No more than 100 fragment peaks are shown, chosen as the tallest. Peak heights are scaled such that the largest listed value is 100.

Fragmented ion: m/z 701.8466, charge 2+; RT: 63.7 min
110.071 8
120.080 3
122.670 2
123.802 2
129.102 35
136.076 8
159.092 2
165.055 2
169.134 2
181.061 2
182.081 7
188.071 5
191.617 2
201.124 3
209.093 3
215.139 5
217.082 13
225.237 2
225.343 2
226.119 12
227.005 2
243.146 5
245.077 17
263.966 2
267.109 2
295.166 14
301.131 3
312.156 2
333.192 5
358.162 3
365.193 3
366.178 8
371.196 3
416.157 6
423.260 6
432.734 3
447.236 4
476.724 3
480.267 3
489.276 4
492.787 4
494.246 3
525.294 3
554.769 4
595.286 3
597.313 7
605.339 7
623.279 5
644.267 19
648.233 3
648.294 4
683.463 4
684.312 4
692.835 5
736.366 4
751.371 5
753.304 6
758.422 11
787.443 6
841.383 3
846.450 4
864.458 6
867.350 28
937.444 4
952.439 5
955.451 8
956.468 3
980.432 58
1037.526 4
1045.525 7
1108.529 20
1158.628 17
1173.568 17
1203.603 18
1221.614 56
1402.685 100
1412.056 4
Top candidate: DEIEEHNIKIY 99%
Mods: none
Monoisotopic mass: 1401.6776 Da
Explained intensity: 60%
Protein: Septin-2 (SEPTIN2, Q15019)
Position in protein: 201-211
Protein's organism: Homo sapiens
Measured neutral mass: 1401.679 Da
Order not shown by the fragments: D1-E2
Fragment assignments: {"imm(H)": 110.071, "imm(Y)": 136.076, "y(1)": 182.081, "a(2)": 217.082, "b(2)": 245.077, "int(EH)": 267.109, "y(2)": 295.166, "b(3)": 358.162, "int(HNI)": 365.193, "y(3)": 423.260, "b(9)(2+)": 554.769, "p-H2O(2+)": 692.835, "b(6)": 753.304, "y(6)": 787.443, "b(7)": 867.350, "a(8)": 952.439, "b(8)": 980.432, "y(8)": 1045.525, "b(9)": 1108.529, "y(9)": 1158.628, "b(10)-H2O": 1203.603, "b(10)": 1221.614, "p": 1402.685}
Further peaks fit a co-eluting peptide: VEHYDPTINKW/2 at m/z 701.34, with y(2) 333.192, b(3) 366.178, y(3) 447.236, b(5) 644.267, y(6) 758.422, b(8) 955.451, y(9) 1173.568

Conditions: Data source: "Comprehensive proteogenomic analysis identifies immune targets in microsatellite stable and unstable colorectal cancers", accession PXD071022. Taxonomy: Homo sapiens. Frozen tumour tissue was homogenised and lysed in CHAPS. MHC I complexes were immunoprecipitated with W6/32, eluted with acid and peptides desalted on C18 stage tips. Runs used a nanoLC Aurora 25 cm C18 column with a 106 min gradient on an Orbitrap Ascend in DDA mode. Recorded for this sample: material: primary tumor tissue (colon); clinical group: colorectal signet ring cell carcinoma; extract: HLA class I peptides (W6/32 immunoprecipitation). Peptides analyzed as is, no protease digest. Instrument used: Orbitrap Ascend.